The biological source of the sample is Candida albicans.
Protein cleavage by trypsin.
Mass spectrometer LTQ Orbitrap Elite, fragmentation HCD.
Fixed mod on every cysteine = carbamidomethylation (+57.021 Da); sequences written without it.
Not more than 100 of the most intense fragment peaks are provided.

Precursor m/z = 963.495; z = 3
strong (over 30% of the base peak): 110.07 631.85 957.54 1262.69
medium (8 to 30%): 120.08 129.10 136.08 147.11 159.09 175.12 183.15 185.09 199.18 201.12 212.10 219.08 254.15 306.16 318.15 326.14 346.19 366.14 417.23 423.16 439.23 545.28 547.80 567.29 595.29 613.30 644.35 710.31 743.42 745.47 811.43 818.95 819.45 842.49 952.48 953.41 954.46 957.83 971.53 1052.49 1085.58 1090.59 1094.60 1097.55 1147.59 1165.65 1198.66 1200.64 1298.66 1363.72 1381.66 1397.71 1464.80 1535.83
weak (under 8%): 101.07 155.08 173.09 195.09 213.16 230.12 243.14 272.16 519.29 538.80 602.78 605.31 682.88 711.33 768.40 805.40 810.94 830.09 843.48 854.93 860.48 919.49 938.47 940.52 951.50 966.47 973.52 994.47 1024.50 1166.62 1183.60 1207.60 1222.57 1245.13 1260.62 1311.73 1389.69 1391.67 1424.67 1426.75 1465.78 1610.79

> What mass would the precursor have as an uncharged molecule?
2887.463 Da, from (m/z − 1.00728) × 3.

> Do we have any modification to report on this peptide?
Yes. To be listed: deamidation on N7.

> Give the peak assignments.
y1 (175.12), y5 (519.29), y7 (745.47), y8 (860.48), y9 (957.54), y10 (1094.60), y10^2+ (547.80), y11 (1165.65), y12 (1262.69), y12^2+ (631.85), y13 (1363.72), y14 (1464.80), y15 (1535.83), y15^2+ (768.40), y22^2+ (1147.59), b3 (272.16), b6 (595.29), b7 (710.31), b9 (953.41), b10 (1052.49), b14 (1424.67), b19^2+ (966.47), y4-NH3^2+ (195.09), y8-H2O (842.49), y9-NH3 (940.52), y10-H2O^2+ (538.80), y23-NH3^2+ (1207.60), b3-H2O (254.15), b12-H2O (1222.57), b16-NH3^2+ (805.40), a6 (567.29), a10 (1024.50), precursor-NH3^3+ (957.83), internal AT-H2O (155.08), internal AT (173.09), internal VT (201.12), internal LE (243.14), internal PAH (306.16), imm(H) (110.07), imm(W) (159.09)

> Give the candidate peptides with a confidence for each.
GTLEGHN[+0.9840]GWVTSLATTPAHPDLLLSGSR - 0.98

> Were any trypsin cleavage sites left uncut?
No missed cleavages.